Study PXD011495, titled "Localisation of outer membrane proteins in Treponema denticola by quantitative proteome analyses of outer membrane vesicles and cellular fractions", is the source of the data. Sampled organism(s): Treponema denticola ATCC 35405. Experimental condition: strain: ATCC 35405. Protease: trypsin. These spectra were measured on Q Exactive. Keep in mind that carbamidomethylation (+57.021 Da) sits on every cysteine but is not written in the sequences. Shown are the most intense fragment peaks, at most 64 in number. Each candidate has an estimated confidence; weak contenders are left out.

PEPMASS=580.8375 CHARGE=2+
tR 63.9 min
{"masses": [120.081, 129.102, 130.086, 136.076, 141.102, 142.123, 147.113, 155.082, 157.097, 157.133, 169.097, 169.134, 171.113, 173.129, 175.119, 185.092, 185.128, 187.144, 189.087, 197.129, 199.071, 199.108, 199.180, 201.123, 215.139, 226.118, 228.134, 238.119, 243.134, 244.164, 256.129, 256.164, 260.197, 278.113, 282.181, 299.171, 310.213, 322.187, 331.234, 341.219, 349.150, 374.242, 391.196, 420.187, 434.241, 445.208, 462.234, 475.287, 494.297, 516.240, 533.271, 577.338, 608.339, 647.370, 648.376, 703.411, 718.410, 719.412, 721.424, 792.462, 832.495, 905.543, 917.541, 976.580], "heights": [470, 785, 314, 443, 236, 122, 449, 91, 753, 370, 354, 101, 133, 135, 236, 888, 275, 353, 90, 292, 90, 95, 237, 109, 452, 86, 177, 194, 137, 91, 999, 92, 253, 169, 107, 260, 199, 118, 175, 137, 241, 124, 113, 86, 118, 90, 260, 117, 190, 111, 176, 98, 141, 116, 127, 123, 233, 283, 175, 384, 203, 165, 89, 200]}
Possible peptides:
  SPAIALNYALK (confident, 99%)
Mods: none
Molecular formula: C54H89N13O15
Calculated monoisotopic mass: 1159.6601 Da
Backbone bonds with an ion: 9 of 10
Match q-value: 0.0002
Protein match: Aminotransferase, DegT/DnrJ/EryC1/StrS family (TDE_1590, Q73MB9)
Organism: Treponema denticola
Fragment matches: 256.129 = b(3), 185.092 = b(2), 129.102 = y(1)-H2O, 157.097 = a(2), 147.113 = y(1), 136.076 = imm. Y, 792.462 = y(7), 130.086 = y(1)-NH3, 299.171 = ALN internal, 462.234 = ALNY internal, 260.197 = y(2), 349.150 = NYA internal, 976.580 = y(9), 238.119 = b(3)-H2O, 494.297 = y(4), 228.134 = a(3), 721.424 = y(6), 331.234 = y(3), 905.543 = y(8), 608.339 = y(5), 391.196 = LNY internal, 282.181 = PAI internal, 256.164 = AIA internal
Likely co-fragmented peptide: LTIIAATTGGLK (2+), giving 215.139 = b(2), 374.242 = y(4), 475.287 = y(5), 647.370 = y(7), 718.410 = y(8)